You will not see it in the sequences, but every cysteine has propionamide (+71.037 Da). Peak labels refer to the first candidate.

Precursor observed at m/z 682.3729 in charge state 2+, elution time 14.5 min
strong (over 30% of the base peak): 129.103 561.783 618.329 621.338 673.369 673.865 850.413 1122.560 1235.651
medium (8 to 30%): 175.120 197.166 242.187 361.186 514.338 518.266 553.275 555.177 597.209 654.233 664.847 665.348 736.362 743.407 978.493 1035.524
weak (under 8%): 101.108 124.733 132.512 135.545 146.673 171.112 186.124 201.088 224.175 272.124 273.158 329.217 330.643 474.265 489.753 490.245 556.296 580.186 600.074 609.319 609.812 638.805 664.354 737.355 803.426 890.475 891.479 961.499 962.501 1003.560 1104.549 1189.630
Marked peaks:
- 101.108: a1+
- 171.112: int IG
- 175.120: y1+
- 186.124: int GK
- 224.175: b2-H2O+
- 242.187: b2+
- 273.158: int SGK
- 329.217: b3+
- 361.186: y3+
- 474.265: y4+
- 489.753: y8++
- 514.338: b5+
- 518.266: y9++
- 553.275: y10-NH3++
- 561.783: y10++
- 609.319: y11-H2O++
- 609.812: y11-NH3++
- 618.329: y11++
- 621.338: y5+
- 673.369: precursor-H2O++
- 673.865: precursor-NH3++
- 736.362: y6+
- 743.407: b7+
- 850.413: y7+
- 890.475: b8+
- 978.493: y8+
- 1003.560: b9+
- 1035.524: y9+
- 1104.549: y10-H2O+
- 1122.560: y10+
- 1189.630: b11+
- 1235.651: y11+
Peptide call: KLSGKNDFIGER (99%)
Chemical formula: C59H98N18O19
Intensity explained: 72%
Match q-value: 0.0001
Residues the ladder does not order: G10-E11

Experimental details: The sample was prepared from Desulfofundulus sp. TPOSR. Sample details: strain: TPOSR (DSM 110707); genome: GCF_011393055.1; material: cells; treatment: lactate (20 mM) as electron donor; time: mid-exponential phase. enzyme=trypsin. Acquired on Orbitrap Exploris 480 with HCD.